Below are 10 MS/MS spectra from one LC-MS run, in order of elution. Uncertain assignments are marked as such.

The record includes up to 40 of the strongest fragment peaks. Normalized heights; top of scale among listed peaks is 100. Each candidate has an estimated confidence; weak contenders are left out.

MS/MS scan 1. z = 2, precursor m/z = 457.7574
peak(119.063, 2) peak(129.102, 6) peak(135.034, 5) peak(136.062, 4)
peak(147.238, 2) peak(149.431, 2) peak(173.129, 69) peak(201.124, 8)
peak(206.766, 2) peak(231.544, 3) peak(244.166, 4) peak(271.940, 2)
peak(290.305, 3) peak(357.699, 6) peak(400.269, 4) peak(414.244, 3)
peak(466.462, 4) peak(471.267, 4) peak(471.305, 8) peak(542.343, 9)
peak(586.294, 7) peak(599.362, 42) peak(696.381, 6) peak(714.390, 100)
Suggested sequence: SLDGAARPK
Reliability: almost certain, 99%
Lower-ranked matches: none
Fragment annotation:
peak(119.063, 2)[n/a] peak(129.102, 6)[y1-H2O] peak(135.034, 5)[n/a] peak(136.062, 4)[n/a]
peak(147.238, 2)[n/a] peak(149.431, 2)[n/a] peak(173.129, 69)[a2] peak(201.124, 8)[b2]
peak(206.766, 2)[n/a] peak(231.544, 3)[n/a] peak(244.166, 4)[y2] peak(271.940, 2)[n/a]
peak(290.305, 3)[n/a] peak(357.699, 6)[y7++] peak(400.269, 4)[y3] peak(414.244, 3)[y8++]
peak(466.462, 4)[n/a] peak(471.267, 4)[n/a] peak(471.305, 8)[y4] peak(542.343, 9)[y5]
peak(586.294, 7)[n/a] peak(599.362, 42)[y6] peak(696.381, 6)[y7-H2O] peak(714.390, 100)[y7]

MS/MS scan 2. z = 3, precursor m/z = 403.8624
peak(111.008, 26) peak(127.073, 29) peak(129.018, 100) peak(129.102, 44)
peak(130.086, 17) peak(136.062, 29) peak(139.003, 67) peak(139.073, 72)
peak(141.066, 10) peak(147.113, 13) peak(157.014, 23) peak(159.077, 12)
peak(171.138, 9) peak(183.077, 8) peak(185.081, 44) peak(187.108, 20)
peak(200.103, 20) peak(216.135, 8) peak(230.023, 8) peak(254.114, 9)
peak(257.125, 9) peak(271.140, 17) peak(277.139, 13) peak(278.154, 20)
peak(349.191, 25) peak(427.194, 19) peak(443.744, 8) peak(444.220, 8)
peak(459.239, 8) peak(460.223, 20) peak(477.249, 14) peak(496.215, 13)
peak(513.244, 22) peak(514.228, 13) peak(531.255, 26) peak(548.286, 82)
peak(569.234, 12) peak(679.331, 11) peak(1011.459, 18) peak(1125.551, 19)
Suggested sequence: KSNNSMAQAMK
Reliability: almost certain, 99%
Lower-ranked matches: none
Fragment annotation:
peak(111.008, 26)[n/a] peak(127.073, 29)[n/a] peak(129.018, 100)[n/a] peak(129.102, 44)[y1-H2O]
peak(130.086, 17)[y1-NH3] peak(136.062, 29)[n/a] peak(139.003, 67)[n/a] peak(139.073, 72)[n/a]
peak(141.066, 10)[n/a] peak(147.113, 13)[y1] peak(157.014, 23)[n/a] peak(159.077, 12)[n/a]
peak(171.138, 9)[n/a] peak(183.077, 8)[n/a] peak(185.081, 44)[n/a] peak(187.108, 20)[n/a]
peak(200.103, 20)[n/a] peak(216.135, 8)[b2] peak(230.023, 8)[n/a] peak(254.114, 9)[n/a]
peak(257.125, 9)[b5-H2O++] peak(271.140, 17)[AQA internal] peak(277.139, 13)[n/a] peak(278.154, 20)[y2]
peak(349.191, 25)[y3] peak(427.194, 19)[b4-NH3] peak(443.744, 8)[n/a] peak(444.220, 8)[b4]
peak(459.239, 8)[y4-H2O] peak(460.223, 20)[y4-NH3] peak(477.249, 14)[y4] peak(496.215, 13)[n/a]
peak(513.244, 22)[b5-H2O] peak(514.228, 13)[b5-NH3] peak(531.255, 26)[b5] peak(548.286, 82)[y5]
peak(569.234, 12)[n/a] peak(679.331, 11)[y6] peak(1011.459, 18)[n/a] peak(1125.551, 19)[n/a]

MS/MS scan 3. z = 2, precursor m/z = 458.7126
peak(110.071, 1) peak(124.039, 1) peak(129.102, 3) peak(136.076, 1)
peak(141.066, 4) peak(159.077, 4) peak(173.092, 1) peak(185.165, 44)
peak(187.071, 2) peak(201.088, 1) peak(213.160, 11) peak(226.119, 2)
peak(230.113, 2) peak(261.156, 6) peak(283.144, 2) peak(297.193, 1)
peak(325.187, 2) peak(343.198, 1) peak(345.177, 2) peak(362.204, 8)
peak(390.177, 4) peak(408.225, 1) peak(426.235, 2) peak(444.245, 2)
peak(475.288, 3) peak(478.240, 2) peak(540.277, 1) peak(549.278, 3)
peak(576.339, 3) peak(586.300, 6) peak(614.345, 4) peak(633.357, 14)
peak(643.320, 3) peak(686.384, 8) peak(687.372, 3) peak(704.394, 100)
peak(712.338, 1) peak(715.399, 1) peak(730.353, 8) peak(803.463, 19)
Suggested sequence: GESGPVHAY
Reliability: highly likely, 90%
Lower-ranked matches: none
Fragment annotation:
peak(110.071, 1)[imm H] peak(124.039, 1)[n/a] peak(129.102, 3)[n/a] peak(136.076, 1)[imm Y]
peak(141.066, 4)[n/a] peak(159.077, 4)[a2] peak(173.092, 1)[n/a] peak(185.165, 44)[n/a]
peak(187.071, 2)[b2] peak(201.088, 1)[n/a] peak(213.160, 11)[n/a] peak(226.119, 2)[n/a]
peak(230.113, 2)[n/a] peak(261.156, 6)[n/a] peak(283.144, 2)[n/a] peak(297.193, 1)[n/a]
peak(325.187, 2)[n/a] peak(343.198, 1)[n/a] peak(345.177, 2)[n/a] peak(362.204, 8)[n/a]
peak(390.177, 4)[y3] peak(408.225, 1)[n/a] peak(426.235, 2)[n/a] peak(444.245, 2)[n/a]
peak(475.288, 3)[n/a] peak(478.240, 2)[n/a] peak(540.277, 1)[n/a] peak(549.278, 3)[n/a]
peak(576.339, 3)[n/a] peak(586.300, 6)[y5] peak(614.345, 4)[n/a] peak(633.357, 14)[n/a]
peak(643.320, 3)[y6] peak(686.384, 8)[n/a] peak(687.372, 3)[n/a] peak(704.394, 100)[n/a]
peak(712.338, 1)[y7-H2O] peak(715.399, 1)[n/a] peak(730.353, 8)[y7] peak(803.463, 19)[n/a]
Likely interfering peptide: IVAGTLTNK (2+, m/z 458.78): b2 213.160, y2 261.156, y3 362.204, y4 475.288, y5 576.339, y6 633.357, y7 704.394, y8 803.463

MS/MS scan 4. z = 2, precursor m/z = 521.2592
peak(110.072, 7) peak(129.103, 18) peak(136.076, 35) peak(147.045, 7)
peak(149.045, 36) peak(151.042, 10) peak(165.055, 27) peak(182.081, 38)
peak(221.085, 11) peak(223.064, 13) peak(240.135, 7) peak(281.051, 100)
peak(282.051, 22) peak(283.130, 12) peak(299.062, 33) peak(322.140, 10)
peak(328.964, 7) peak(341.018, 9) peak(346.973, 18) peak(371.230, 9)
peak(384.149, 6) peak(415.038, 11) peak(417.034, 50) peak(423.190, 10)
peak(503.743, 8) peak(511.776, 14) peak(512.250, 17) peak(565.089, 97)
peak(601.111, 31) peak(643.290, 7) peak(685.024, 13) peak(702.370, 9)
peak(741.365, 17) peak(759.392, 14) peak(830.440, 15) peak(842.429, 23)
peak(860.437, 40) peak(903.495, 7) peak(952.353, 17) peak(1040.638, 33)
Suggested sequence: KEIETTGTY
Reliability: almost certain, 99%
Lower-ranked matches: none
Fragment annotation:
peak(110.072, 7)[n/a] peak(129.103, 18)[n/a] peak(136.076, 35)[imm Y] peak(147.045, 7)[n/a]
peak(149.045, 36)[n/a] peak(151.042, 10)[n/a] peak(165.055, 27)[n/a] peak(182.081, 38)[y1]
peak(221.085, 11)[n/a] peak(223.064, 13)[n/a] peak(240.135, 7)[b2-H2O] peak(281.051, 100)[n/a]
peak(282.051, 22)[n/a] peak(283.130, 12)[y2] peak(299.062, 33)[n/a] peak(322.140, 10)[y3-H2O]
peak(328.964, 7)[n/a] peak(341.018, 9)[n/a] peak(346.973, 18)[n/a] peak(371.230, 9)[b3]
peak(384.149, 6)[n/a] peak(415.038, 11)[n/a] peak(417.034, 50)[n/a] peak(423.190, 10)[y4-H2O]
peak(503.743, 8)[n/a] peak(511.776, 14)[n/a] peak(512.250, 17)[parent-H2O++] peak(565.089, 97)[n/a]
peak(601.111, 31)[n/a] peak(643.290, 7)[n/a] peak(685.024, 13)[n/a] peak(702.370, 9)[b6]
peak(741.365, 17)[n/a] peak(759.392, 14)[b7] peak(830.440, 15)[n/a] peak(842.429, 23)[b8-H2O]
peak(860.437, 40)[b8] peak(903.495, 7)[n/a] peak(952.353, 17)[n/a] peak(1040.638, 33)[n/a]

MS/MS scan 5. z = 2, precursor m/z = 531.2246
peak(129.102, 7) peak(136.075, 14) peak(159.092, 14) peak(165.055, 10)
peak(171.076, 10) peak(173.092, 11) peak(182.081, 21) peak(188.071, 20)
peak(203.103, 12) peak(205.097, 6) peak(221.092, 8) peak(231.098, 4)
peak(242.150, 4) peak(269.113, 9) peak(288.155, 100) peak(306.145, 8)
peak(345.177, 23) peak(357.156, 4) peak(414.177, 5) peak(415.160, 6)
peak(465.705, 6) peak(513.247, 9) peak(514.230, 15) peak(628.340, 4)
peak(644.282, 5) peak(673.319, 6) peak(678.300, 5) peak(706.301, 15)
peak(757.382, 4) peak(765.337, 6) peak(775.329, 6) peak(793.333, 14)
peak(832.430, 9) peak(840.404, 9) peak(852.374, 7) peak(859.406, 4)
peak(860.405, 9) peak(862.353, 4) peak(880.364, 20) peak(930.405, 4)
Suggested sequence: AERSMMSSY
Reliability: highly likely, 90%
Lower-ranked matches: none
Fragment annotation:
peak(129.102, 7)[n/a] peak(136.075, 14)[imm Y] peak(159.092, 14)[n/a] peak(165.055, 10)[n/a]
peak(171.076, 10)[n/a] peak(173.092, 11)[a2] peak(182.081, 21)[y1] peak(188.071, 20)[n/a]
peak(203.103, 12)[n/a] peak(205.097, 6)[n/a] peak(221.092, 8)[n/a] peak(231.098, 4)[n/a]
peak(242.150, 4)[n/a] peak(269.113, 9)[y2] peak(288.155, 100)[n/a] peak(306.145, 8)[n/a]
peak(345.177, 23)[n/a] peak(357.156, 4)[n/a] peak(414.177, 5)[n/a] peak(415.160, 6)[n/a]
peak(465.705, 6)[n/a] peak(513.247, 9)[n/a] peak(514.230, 15)[n/a] peak(628.340, 4)[n/a]
peak(644.282, 5)[n/a] peak(673.319, 6)[n/a] peak(678.300, 5)[n/a] peak(706.301, 15)[b6]
peak(757.382, 4)[n/a] peak(765.337, 6)[a7] peak(775.329, 6)[b7-H2O] peak(793.333, 14)[b7]
peak(832.430, 9)[n/a] peak(840.404, 9)[n/a] peak(852.374, 7)[a8] peak(859.406, 4)[n/a]
peak(860.405, 9)[n/a] peak(862.353, 4)[b8-H2O] peak(880.364, 20)[b8] peak(930.405, 4)[n/a]

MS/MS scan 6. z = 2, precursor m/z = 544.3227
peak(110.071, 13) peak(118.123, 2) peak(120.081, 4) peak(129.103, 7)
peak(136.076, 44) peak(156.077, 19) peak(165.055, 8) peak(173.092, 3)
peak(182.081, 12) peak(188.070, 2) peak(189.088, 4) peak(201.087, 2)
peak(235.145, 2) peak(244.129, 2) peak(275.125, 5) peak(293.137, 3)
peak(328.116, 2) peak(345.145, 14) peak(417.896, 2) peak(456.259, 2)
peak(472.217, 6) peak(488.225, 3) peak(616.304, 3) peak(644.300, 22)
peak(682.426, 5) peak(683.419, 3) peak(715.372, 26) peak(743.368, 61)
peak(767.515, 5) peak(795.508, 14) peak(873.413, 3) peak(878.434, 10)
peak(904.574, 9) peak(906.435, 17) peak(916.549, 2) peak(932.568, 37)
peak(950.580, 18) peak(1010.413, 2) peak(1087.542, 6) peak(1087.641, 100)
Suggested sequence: RVAELILHH
Reliability: highly likely, 95%
Lower-ranked matches: none
Fragment annotation:
peak(110.071, 13)[imm H] peak(118.123, 2)[n/a] peak(120.081, 4)[n/a] peak(129.103, 7)[n/a]
peak(136.076, 44)[n/a] peak(156.077, 19)[y1] peak(165.055, 8)[n/a] peak(173.092, 3)[n/a]
peak(182.081, 12)[n/a] peak(188.070, 2)[n/a] peak(189.088, 4)[n/a] peak(201.087, 2)[n/a]
peak(235.145, 2)[n/a] peak(244.129, 2)[n/a] peak(275.125, 5)[y2-H2O] peak(293.137, 3)[y2]
peak(328.116, 2)[n/a] peak(345.145, 14)[n/a] peak(417.896, 2)[n/a] peak(456.259, 2)[b4]
peak(472.217, 6)[n/a] peak(488.225, 3)[n/a] peak(616.304, 3)[n/a] peak(644.300, 22)[n/a]
peak(682.426, 5)[b6] peak(683.419, 3)[n/a] peak(715.372, 26)[n/a] peak(743.368, 61)[n/a]
peak(767.515, 5)[a7] peak(795.508, 14)[b7] peak(873.413, 3)[n/a] peak(878.434, 10)[n/a]
peak(904.574, 9)[a8] peak(906.435, 17)[n/a] peak(916.549, 2)[n/a] peak(932.568, 37)[b8]
peak(950.580, 18)[n/a] peak(1010.413, 2)[n/a] peak(1087.542, 6)[n/a] peak(1087.641, 100)[parent]

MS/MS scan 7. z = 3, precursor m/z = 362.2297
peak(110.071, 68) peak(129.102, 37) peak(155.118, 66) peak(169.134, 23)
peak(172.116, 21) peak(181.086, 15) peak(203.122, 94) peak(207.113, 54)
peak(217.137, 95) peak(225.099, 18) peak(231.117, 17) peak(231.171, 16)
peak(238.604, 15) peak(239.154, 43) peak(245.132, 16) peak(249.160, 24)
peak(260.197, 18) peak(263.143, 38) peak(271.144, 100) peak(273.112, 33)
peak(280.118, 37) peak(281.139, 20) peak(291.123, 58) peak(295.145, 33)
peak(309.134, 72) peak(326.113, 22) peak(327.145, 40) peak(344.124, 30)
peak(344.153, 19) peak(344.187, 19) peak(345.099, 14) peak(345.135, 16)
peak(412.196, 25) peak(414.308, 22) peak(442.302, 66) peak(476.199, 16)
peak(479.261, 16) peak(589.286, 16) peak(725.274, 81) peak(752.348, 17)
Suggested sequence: KITVPASQKL
Reliability: about even, 60%
Lower-ranked matches: none of these (about even, 40%)
Fragment annotation:
peak(110.071, 68)[n/a] peak(129.102, 37)[n/a] peak(155.118, 66)[n/a] peak(169.134, 23)[n/a]
peak(172.116, 21)[n/a] peak(181.086, 15)[n/a] peak(203.122, 94)[n/a] peak(207.113, 54)[n/a]
peak(217.137, 95)[n/a] peak(225.099, 18)[n/a] peak(231.117, 17)[n/a] peak(231.171, 16)[n/a]
peak(238.604, 15)[n/a] peak(239.154, 43)[n/a] peak(245.132, 16)[n/a] peak(249.160, 24)[n/a]
peak(260.197, 18)[y2] peak(263.143, 38)[n/a] peak(271.144, 100)[n/a] peak(273.112, 33)[n/a]
peak(280.118, 37)[n/a] peak(281.139, 20)[n/a] peak(291.123, 58)[n/a] peak(295.145, 33)[n/a]
peak(309.134, 72)[n/a] peak(326.113, 22)[n/a] peak(327.145, 40)[n/a] peak(344.124, 30)[n/a]
peak(344.153, 19)[n/a] peak(344.187, 19)[n/a] peak(345.099, 14)[n/a] peak(345.135, 16)[n/a]
peak(412.196, 25)[n/a] peak(414.308, 22)[a4] peak(442.302, 66)[b4] peak(476.199, 16)[n/a]
peak(479.261, 16)[n/a] peak(589.286, 16)[n/a] peak(725.274, 81)[n/a] peak(752.348, 17)[n/a]

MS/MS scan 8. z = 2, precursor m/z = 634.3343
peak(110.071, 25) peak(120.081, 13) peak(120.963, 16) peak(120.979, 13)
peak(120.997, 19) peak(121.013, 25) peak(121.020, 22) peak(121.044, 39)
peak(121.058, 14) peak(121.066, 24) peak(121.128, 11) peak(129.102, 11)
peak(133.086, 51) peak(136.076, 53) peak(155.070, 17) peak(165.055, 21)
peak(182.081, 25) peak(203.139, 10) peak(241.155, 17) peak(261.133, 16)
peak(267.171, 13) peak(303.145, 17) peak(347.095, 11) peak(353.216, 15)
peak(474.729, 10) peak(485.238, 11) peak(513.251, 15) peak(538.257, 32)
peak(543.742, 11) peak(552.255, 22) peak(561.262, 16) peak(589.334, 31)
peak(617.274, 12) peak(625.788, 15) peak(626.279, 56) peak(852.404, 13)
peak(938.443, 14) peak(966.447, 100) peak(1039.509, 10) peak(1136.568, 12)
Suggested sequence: KYISPETM(+15.99)VAL
Reliability: highly likely, 90%
Lower-ranked matches: none
Fragment annotation:
peak(110.071, 25)[n/a] peak(120.081, 13)[n/a] peak(120.963, 16)[n/a] peak(120.979, 13)[n/a]
peak(120.997, 19)[n/a] peak(121.013, 25)[n/a] peak(121.020, 22)[n/a] peak(121.044, 39)[n/a]
peak(121.058, 14)[n/a] peak(121.066, 24)[n/a] peak(121.128, 11)[n/a] peak(129.102, 11)[n/a]
peak(133.086, 51)[n/a] peak(136.076, 53)[imm Y] peak(155.070, 17)[n/a] peak(165.055, 21)[n/a]
peak(182.081, 25)[n/a] peak(203.139, 10)[y2] peak(241.155, 17)[n/a] peak(261.133, 16)[n/a]
peak(267.171, 13)[n/a] peak(303.145, 17)[n/a] peak(347.095, 11)[n/a] peak(353.216, 15)[n/a]
peak(474.729, 10)[b8-H2O++] peak(485.238, 11)[n/a] peak(513.251, 15)[n/a] peak(538.257, 32)[n/a]
peak(543.742, 11)[n/a] peak(552.255, 22)[n/a] peak(561.262, 16)[n/a] peak(589.334, 31)[b5]
peak(617.274, 12)[n/a] peak(625.788, 15)[n/a] peak(626.279, 56)[n/a] peak(852.404, 13)[n/a]
peak(938.443, 14)[n/a] peak(966.447, 100)[b8] peak(1039.509, 10)[n/a] peak(1136.568, 12)[b10]

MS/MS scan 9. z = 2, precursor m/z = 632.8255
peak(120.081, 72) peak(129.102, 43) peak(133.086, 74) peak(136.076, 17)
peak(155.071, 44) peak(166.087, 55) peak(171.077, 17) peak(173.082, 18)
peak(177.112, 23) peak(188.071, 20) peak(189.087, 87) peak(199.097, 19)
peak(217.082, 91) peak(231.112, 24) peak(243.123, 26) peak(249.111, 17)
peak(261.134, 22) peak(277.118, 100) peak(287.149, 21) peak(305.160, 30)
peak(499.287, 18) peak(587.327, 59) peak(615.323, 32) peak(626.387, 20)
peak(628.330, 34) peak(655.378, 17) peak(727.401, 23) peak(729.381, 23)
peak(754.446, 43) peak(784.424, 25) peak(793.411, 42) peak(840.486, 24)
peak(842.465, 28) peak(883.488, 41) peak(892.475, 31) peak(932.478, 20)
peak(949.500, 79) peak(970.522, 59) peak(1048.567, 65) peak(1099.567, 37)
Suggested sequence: SEVGVKELQEF
Reliability: almost certain, 99%
Lower-ranked matches: none
Fragment annotation:
peak(120.081, 72)[imm F] peak(129.102, 43)[n/a] peak(133.086, 74)[n/a] peak(136.076, 17)[n/a]
peak(155.071, 44)[n/a] peak(166.087, 55)[y1] peak(171.077, 17)[n/a] peak(173.082, 18)[n/a]
peak(177.112, 23)[n/a] peak(188.071, 20)[n/a] peak(189.087, 87)[a2] peak(199.097, 19)[n/a]
peak(217.082, 91)[b2] peak(231.112, 24)[n/a] peak(243.123, 26)[n/a] peak(249.111, 17)[n/a]
peak(261.134, 22)[n/a] peak(277.118, 100)[y2-H2O] peak(287.149, 21)[n/a] peak(305.160, 30)[n/a]
peak(499.287, 18)[KELQ internal] peak(587.327, 59)[n/a] peak(615.323, 32)[n/a] peak(626.387, 20)[n/a]
peak(628.330, 34)[n/a] peak(655.378, 17)[n/a] peak(727.401, 23)[n/a] peak(729.381, 23)[b7]
peak(754.446, 43)[n/a] peak(784.424, 25)[n/a] peak(793.411, 42)[y6] peak(840.486, 24)[n/a]
peak(842.465, 28)[b8] peak(883.488, 41)[n/a] peak(892.475, 31)[y7] peak(932.478, 20)[y8-NH3]
peak(949.500, 79)[y8] peak(970.522, 59)[b9] peak(1048.567, 65)[y9] peak(1099.567, 37)[b10]

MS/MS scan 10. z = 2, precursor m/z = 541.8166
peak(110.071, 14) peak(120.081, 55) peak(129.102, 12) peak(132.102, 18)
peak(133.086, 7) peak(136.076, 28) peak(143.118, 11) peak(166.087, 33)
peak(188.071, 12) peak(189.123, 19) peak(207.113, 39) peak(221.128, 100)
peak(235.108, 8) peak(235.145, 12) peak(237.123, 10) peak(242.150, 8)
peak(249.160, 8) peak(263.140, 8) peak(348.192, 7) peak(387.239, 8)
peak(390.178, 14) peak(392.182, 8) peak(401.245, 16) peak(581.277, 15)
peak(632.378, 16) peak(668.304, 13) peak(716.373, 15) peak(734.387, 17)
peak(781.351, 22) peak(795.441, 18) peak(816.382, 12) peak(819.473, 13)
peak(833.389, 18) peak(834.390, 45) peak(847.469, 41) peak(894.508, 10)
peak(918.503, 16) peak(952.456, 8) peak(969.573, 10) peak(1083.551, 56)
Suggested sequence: KYLNIYVGL
Reliability: highly likely, 90%
Lower-ranked matches: none
Fragment annotation:
peak(110.071, 14)[n/a] peak(120.081, 55)[n/a] peak(129.102, 12)[n/a] peak(132.102, 18)[y1]
peak(133.086, 7)[n/a] peak(136.076, 28)[imm Y] peak(143.118, 11)[n/a] peak(166.087, 33)[n/a]
peak(188.071, 12)[n/a] peak(189.123, 19)[y2] peak(207.113, 39)[n/a] peak(221.128, 100)[n/a]
peak(235.108, 8)[n/a] peak(235.145, 12)[n/a] peak(237.123, 10)[n/a] peak(242.150, 8)[n/a]
peak(249.160, 8)[n/a] peak(263.140, 8)[n/a] peak(348.192, 7)[n/a] peak(387.239, 8)[b3-H2O]
peak(390.178, 14)[n/a] peak(392.182, 8)[n/a] peak(401.245, 16)[n/a] peak(581.277, 15)[n/a]
peak(632.378, 16)[b5] peak(668.304, 13)[n/a] peak(716.373, 15)[n/a] peak(734.387, 17)[n/a]
peak(781.351, 22)[n/a] peak(795.441, 18)[b6] peak(816.382, 12)[n/a] peak(819.473, 13)[n/a]
peak(833.389, 18)[n/a] peak(834.390, 45)[n/a] peak(847.469, 41)[n/a] peak(894.508, 10)[b7]
peak(918.503, 16)[n/a] peak(952.456, 8)[n/a] peak(969.573, 10)[n/a] peak(1083.551, 56)[n/a]

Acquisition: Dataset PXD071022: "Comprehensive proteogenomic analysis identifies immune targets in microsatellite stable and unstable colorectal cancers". The sample originates from Homo sapiens. Sample conditions: material: primary tumor tissue (sigmoid colon); clinical group: colon adenocarcinoma; extract: HLA class I peptides (W6/32 immunoprecipitation). No enzymatic digestion preceded the measurement of these peptides. The mass spectrometer was Orbitrap Ascend.